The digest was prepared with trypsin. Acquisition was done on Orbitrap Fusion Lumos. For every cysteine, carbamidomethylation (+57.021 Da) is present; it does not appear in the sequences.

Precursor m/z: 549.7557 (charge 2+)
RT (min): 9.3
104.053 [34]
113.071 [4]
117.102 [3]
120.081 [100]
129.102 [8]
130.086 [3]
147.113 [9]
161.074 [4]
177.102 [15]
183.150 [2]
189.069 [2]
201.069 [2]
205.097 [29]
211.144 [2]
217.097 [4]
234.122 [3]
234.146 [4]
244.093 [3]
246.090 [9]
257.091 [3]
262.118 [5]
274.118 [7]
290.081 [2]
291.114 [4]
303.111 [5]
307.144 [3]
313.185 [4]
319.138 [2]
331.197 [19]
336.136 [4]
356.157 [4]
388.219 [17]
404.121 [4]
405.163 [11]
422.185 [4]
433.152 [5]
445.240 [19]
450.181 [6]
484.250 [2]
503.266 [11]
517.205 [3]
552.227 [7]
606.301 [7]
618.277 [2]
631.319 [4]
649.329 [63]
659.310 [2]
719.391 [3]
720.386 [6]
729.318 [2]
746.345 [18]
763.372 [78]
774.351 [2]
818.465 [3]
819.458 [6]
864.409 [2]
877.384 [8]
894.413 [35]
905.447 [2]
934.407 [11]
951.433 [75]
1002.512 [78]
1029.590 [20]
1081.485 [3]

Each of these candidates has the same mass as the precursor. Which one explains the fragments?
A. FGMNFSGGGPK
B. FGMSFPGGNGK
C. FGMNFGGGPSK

FGMNFGGGPSK, labeled C. The b and y ion matches total 8 for A, 6 for B and 12 for C.

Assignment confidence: secure, 99%
Ion assignments: {"104.05": "imm(M)", "120.08": "imm(F)", "129.10": "y1-H2O", "130.09": "y1-NH3", "147.11": "y1", "161.07": "int GM-CO", "177.10": "a2", "189.07": "int GM", "205.10": "b2", "234.12": "int NF-CO", "234.15": "y2", "246.09": "int MN", "262.12": "int NF", "303.11": "int GMN", "313.19": "y3-H2O", "319.14": "int NFG", "331.20": "y3", "336.14": "b3", "388.22": "y4", "422.19": "a4", "433.15": "b4-NH3", "445.24": "y5", "450.18": "b4", "484.25": "y6-H2O", "631.32": "y7-H2O", "649.33": "y7", "746.35": "y8-NH3", "763.37": "y8", "877.38": "y9-NH3", "894.41": "y9", "934.41": "y10-NH3", "951.43": "y10"}